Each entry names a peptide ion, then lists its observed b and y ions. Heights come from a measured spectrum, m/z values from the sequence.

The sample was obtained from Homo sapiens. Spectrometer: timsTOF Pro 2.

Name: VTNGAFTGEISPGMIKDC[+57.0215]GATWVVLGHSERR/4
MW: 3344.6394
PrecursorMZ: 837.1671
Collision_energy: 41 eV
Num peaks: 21
315.166 39 b3
331.220 37 y2
372.188 50 b4
443.225 44 b5
590.293 55 b6
670.365 48 y11^2+
691.341 17 b7
741.375 45 y6
814.410 96 y14^2+
877.405 36 b9
935.971 98 y16^2+
953.528 48 y8
992.513 50 y17^2+
1077.521 100 b11
1086.544 63 y19^2+
1135.070 56 y20^2+
1178.586 67 y21^2+
1231.595 27 b13
1328.160 51 y24^2+
1378.684 36 y25^2+
1627.812 22 y14

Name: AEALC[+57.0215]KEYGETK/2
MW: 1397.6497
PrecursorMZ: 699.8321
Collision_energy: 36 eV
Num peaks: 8
272.124 77 b3
673.334 43 b6
726.330 93 y6
802.376 93 b7
854.425 100 y7
1014.456 97 y8
1151.504 67 b10
1198.577 47 y10

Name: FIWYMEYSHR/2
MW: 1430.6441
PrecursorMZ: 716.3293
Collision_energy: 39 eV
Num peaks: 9
399.210 62 y3
447.239 51 b3
562.273 83 y4
610.302 33 b4
691.316 80 y5
822.356 81 y6
870.385 27 b6
985.420 100 y7
1171.499 42 y8